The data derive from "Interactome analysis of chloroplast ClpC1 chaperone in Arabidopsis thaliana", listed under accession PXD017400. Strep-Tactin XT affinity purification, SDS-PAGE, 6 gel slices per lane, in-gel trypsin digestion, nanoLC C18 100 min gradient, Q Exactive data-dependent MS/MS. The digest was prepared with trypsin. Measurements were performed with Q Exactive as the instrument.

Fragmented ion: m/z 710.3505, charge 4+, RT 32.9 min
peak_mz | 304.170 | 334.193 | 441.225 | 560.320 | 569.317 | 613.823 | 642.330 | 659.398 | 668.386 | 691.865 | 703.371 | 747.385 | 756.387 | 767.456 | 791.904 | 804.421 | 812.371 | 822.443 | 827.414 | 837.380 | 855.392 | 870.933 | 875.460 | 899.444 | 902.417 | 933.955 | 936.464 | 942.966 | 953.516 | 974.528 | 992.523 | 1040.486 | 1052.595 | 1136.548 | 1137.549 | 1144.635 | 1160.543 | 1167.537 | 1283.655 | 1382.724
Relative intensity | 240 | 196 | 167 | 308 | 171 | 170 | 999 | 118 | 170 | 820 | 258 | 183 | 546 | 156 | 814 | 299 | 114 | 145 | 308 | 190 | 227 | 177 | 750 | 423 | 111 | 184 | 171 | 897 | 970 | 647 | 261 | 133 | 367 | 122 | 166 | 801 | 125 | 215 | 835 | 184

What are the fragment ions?
  304.170 b3
  441.225 y3
  569.317 y4
  613.823 y10(2+)
  642.330 y11(2+)
  668.386 y5
  691.865 y12(2+)
  747.385 y13-18(2+)
  756.387 y13(2+)
  767.456 y6
  791.904 y14(2+)
  827.414 y15(2+)
  837.380 b8-18
  855.392 b8
  870.933 y16(2+)
  899.444 y17(2+)
  933.955 y18-18(2+)
  942.966 y18(2+)
  953.516 y8
  1052.595 y9
  1167.537 b12-18
  1283.655 y11
  1382.724 y12

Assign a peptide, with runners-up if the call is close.
FGVVYSDSVSGSAAEVGC(+71.04)VGEVVKHER (90%)

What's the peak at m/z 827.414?
The peak at m/z 827.414 comes from y15(2+), that is, the last 15 residues (AAEVGCVGEVVKHER), charge 2+.

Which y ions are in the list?
y3, y4, y5, y6, y8, y9, y10, y11, y12, y13, y14, y15, y16, y17 and y18.

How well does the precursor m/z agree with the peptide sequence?
The calculated m/z comes out at 710.3486, for an error of +2.6 ppm.